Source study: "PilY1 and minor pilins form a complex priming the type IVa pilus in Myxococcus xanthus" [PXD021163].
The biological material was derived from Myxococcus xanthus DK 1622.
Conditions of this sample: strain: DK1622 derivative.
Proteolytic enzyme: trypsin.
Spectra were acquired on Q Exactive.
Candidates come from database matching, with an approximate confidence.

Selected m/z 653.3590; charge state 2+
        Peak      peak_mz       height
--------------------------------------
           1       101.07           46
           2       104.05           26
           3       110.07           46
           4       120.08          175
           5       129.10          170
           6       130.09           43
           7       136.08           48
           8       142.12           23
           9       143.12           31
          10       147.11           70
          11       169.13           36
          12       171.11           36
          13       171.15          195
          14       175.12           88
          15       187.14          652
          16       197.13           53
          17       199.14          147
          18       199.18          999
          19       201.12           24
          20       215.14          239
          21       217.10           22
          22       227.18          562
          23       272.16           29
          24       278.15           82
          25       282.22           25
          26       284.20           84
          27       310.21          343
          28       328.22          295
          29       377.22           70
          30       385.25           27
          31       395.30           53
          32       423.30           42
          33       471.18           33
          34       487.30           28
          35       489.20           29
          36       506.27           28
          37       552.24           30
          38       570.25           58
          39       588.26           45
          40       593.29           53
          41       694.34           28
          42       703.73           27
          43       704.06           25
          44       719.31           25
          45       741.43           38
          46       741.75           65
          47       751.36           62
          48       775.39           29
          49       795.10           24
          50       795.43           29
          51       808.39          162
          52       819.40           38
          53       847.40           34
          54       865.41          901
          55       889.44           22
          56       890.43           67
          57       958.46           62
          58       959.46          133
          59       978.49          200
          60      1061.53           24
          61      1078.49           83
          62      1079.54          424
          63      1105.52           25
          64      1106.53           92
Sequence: LITIGGGTSEVMK
Reliability: near certain, 99%
Competing matches: none found
Calculated monoisotopic mass: 1304.7010 Da
Matched intensity: 74%
Cleavages seen: 11 of 12
Source protein: Acyl-CoA dehydrogenase (MXAN_2969, Q1D845)
Residues: 358-370
Stretches of unproven order: none
Fragment ions: a2 at 199.18, y9 at 865.41, internal IT-CO at 187.14, b2 at 227.18, y11 at 1079.54, b3-H2O at 310.21, b3 at 328.22, internal IT at 215.14, y10 at 978.49, y1-H2O at 129.10, y8 at 808.39, y2 at 278.15, y1 at 147.11, y3 at 377.22, y7 at 751.36, internal IT-H2O at 197.13, y5 at 593.29, y1-NH3 at 130.09, b4-H2O at 423.30, internal IG at 171.11, y9-H2O at 847.40, internal IG-CO at 143.12, internal TIG at 272.16, y6 at 694.34, y4 at 506.27, internal ITIG at 385.25, Imm-M at 104.05, y11-H2O at 1061.53